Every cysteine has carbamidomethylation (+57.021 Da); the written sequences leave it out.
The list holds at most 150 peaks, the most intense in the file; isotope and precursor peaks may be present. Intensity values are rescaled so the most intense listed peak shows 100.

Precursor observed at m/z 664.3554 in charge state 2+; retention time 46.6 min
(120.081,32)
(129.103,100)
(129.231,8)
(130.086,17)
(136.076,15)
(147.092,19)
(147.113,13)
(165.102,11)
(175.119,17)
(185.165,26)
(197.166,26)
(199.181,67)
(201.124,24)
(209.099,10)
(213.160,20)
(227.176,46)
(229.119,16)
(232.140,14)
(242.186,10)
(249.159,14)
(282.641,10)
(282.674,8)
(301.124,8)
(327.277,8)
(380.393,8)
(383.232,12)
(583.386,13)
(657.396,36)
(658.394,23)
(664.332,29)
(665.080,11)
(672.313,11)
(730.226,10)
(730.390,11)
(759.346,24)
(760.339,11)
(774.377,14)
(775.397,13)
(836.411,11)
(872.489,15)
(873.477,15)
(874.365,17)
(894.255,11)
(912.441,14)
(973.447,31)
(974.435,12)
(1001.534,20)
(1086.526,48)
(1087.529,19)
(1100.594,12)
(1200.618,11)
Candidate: KIIVDSYGGYGR (0.99)
PTMs: none | Molecular formula: C60H94N16O18 | Calculated monoisotopic mass: 1326.6932 Da | Error: +2.3 ppm | Intensity explained: 21% | Bond coverage: 7 of 11 | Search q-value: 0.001 | Residues whose order the peaks leave open: K1-I2, Y7-Y10
Matched peaks: y10 1086.526, y9 973.447, y7 759.346, y10 isotope 1087.529, y1 175.119, y8 874.365, imm Y 136.076, y2 232.140, y6 672.313, b2 242.186, a3 327.277

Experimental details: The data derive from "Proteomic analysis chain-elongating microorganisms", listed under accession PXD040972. The sample: organism: Clostridium kluyveri-dominated enrichment culture; material: cell pellet; medium: mineral medium. enzyme=trypsin. Fragment spectra were generated by HCD and measured on Q Exactive.